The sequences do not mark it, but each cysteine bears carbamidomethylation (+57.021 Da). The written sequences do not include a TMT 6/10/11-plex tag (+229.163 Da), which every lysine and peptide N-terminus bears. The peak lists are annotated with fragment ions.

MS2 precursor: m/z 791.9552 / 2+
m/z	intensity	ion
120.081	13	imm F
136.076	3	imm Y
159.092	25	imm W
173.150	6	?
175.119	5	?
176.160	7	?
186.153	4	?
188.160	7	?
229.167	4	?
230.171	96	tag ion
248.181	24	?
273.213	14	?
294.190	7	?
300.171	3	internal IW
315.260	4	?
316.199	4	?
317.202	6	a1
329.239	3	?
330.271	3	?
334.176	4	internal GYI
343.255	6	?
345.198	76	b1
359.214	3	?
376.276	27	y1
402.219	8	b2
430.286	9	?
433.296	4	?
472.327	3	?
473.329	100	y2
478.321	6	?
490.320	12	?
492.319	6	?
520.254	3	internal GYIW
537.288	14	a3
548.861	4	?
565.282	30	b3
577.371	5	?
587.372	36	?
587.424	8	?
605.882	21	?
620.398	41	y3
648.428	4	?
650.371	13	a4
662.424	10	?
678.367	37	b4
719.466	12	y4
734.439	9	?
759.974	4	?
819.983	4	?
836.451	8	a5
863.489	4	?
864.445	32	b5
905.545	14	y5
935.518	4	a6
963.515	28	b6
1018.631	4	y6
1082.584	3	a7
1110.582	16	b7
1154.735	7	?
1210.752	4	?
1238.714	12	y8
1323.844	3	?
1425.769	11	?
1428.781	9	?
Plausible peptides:
- N[Deamidated]GYIWVFPK: confident, 99%
Elemental formula: C73[13C]8H117N13[15N]2O17 | Calculated monoisotopic mass: 1581.8961 Da | Error: -0.2 ppm | Matched intensity: 69% | Residues whose order the peaks leave open: none

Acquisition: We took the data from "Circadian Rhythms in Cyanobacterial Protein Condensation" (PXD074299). Sample source (organism): Synechococcus elongatus PCC 7942 = FACHB-805. Experimental condition: strain: PCC 7942; time: dusk; extract: insoluble pellet fraction. The peptides result from digestion with trypsin. Data were collected with HCD fragmentation on Orbitrap Fusion Lumos.